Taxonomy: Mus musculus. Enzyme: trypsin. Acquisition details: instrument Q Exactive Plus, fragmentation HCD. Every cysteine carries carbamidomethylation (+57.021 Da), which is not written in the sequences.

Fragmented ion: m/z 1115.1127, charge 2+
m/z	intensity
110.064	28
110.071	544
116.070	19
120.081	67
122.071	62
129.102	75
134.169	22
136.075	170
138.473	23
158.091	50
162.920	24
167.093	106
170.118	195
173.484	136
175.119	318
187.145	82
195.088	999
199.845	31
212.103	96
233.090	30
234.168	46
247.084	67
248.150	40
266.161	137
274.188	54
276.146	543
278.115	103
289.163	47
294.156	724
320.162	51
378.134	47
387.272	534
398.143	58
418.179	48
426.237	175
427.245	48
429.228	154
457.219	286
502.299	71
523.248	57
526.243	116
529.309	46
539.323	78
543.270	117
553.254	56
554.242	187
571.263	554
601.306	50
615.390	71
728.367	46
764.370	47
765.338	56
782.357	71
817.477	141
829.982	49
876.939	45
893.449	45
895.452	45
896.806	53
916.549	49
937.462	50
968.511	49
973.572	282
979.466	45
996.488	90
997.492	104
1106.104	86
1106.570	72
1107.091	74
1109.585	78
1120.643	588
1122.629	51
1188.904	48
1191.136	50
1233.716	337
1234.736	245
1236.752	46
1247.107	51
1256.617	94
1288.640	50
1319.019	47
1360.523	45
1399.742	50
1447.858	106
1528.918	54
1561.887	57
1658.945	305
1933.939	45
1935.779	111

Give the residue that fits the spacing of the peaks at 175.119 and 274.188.
The separation is 99.069, consistent with valine (V) at residue mass 99.068.

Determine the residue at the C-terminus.
R = arginine.

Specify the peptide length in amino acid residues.
Residue count: 19.

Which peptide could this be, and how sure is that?
1. HGVYNPNK[hydroxyisobutyryl]IFGVTTLDIVR [0.90]

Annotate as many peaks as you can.
110.071	imm. H
120.081	imm. F
136.075	imm. Y
158.091	y1-17
167.093	a2
175.119	y1
195.088	b2
212.103	internal NP
266.161	a3
274.188	y2
276.146	b3-18
278.115	internal YN
294.156	b3
320.162	internal GVY
387.272	y3
426.237	internal PNK[hydroxyisobutyryl]
429.228	a4
457.219	b4
502.299	y4
539.323	internal PNK[hydroxyisobutyryl]I
543.270	a5
553.254	b5-18
554.242	b5-17
571.263	b5
615.390	y5
765.338	b7-17
782.357	b7
817.477	y7
829.982	y14^2
916.549	y8
973.572	y9
979.466	b8-17
996.488	b8
997.492	b8 13C
1106.104	p-18^2
1109.585	b9
1120.643	y10
1233.716	y11
1447.858	y12
1561.887	y13
1658.945	y14

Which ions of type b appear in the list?
b2, b3, b4, b5, b7, b8 and b9.